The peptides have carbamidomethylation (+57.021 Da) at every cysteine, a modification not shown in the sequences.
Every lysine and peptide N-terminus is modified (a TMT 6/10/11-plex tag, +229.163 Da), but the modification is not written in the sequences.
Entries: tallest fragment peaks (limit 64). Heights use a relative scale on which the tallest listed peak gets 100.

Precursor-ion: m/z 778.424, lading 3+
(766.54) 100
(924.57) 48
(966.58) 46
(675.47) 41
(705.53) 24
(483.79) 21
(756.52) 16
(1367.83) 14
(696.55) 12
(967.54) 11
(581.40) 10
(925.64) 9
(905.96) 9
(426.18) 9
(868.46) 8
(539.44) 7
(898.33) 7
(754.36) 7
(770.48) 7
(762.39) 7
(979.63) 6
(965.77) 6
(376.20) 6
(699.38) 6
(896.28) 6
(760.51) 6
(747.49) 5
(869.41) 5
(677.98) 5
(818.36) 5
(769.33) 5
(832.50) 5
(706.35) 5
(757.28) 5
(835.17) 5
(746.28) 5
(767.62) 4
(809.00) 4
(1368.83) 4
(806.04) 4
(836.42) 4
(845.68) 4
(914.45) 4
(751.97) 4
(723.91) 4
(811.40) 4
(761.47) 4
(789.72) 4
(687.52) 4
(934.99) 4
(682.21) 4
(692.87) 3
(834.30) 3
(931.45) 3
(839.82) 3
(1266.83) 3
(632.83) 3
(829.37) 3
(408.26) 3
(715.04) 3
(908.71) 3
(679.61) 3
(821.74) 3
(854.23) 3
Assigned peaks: y1 +K at 376.20, y2 +Y at 539.44, y3 +C at 699.38, y4 +G at 756.52, y6 +PL at 966.58, y6^2 at 483.79, y11^2 at 705.53, b4 at 754.36, b5 +G at 811.40, b6 +L at 924.57, b10 at 1266.83, b11 +T at 1367.83, b16^2 at 979.63, y11-H2O^2 at 696.55, b9-H2O^2 at 581.40, b11-H2O^2 at 675.47, b6 M+1 at 925.64, y6 M+1 at 967.54, b11 M+1 at 1368.83
Best hit: YFTLGLPTGSTPLGCYK
Chance of being right: 0.99
Other candidates: n/a
Modifications: only the fixed ones
Calculated mass: 2332.2543 Da
Intensity explained: 49%
Backbone bonds with an ion: 9 of 16
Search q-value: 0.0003
Observed mass: 2332.250 Da
Residues the ladder does not order: Y1-L4, P7-S10, P12-L13

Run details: Source organism: Homo sapiens. The digestion used trypsin. Acquisition: CID on Orbitrap Fusion. Expect fragment mass errors of up to 0.5 m/z.